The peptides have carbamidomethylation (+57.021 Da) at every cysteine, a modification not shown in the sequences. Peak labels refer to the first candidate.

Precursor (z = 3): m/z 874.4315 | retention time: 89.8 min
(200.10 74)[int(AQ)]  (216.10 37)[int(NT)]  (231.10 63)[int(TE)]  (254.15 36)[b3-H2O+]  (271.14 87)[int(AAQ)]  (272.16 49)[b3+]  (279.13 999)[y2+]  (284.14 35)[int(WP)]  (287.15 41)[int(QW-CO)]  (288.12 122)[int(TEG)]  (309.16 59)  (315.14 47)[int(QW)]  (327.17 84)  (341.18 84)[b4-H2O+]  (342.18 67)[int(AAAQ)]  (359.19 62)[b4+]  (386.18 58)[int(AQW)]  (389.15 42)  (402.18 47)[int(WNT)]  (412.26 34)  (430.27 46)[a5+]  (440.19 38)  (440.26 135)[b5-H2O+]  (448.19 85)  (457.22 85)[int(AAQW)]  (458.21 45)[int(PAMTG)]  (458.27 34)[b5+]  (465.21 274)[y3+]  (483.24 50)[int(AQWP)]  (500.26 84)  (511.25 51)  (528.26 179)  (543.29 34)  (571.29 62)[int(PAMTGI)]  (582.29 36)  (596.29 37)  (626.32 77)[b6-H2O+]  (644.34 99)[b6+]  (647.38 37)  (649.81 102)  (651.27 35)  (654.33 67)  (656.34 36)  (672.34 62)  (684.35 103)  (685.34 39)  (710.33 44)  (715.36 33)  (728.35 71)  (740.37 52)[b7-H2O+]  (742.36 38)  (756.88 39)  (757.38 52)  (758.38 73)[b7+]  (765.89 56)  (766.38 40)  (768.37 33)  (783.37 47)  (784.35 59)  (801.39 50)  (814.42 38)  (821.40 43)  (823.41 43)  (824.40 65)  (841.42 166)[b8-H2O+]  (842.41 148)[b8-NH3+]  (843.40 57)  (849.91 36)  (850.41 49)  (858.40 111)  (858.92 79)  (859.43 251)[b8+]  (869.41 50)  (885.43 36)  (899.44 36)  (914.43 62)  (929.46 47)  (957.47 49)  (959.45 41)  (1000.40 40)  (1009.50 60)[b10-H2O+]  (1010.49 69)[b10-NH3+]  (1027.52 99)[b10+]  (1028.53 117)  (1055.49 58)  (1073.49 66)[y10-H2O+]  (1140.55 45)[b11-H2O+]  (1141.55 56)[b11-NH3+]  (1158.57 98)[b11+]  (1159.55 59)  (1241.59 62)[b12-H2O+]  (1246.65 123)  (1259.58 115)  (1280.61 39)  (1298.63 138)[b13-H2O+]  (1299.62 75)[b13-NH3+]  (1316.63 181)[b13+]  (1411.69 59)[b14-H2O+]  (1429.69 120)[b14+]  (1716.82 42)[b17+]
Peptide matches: {"TGLSVWNTPAMTGITEGVAAAQWPY": "99%"}
Mods: none; Chemical formula: C119H177N29O36S; Theoretical neutral mass: 2620.2632 Da; Matched intensity: 59%; Cleavages seen: 13 of 24; Species: Segatella baroniae; Neutral mass: 2620.273 Da

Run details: The sample was obtained from Segatella baroniae B14. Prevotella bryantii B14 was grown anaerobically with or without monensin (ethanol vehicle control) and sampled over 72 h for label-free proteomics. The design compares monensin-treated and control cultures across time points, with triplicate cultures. The sample: strain: B14; material: cells; medium: M2-B. Protease for the digest: trypsin. Fragmentation: HCD; instrument: Q Exactive HF.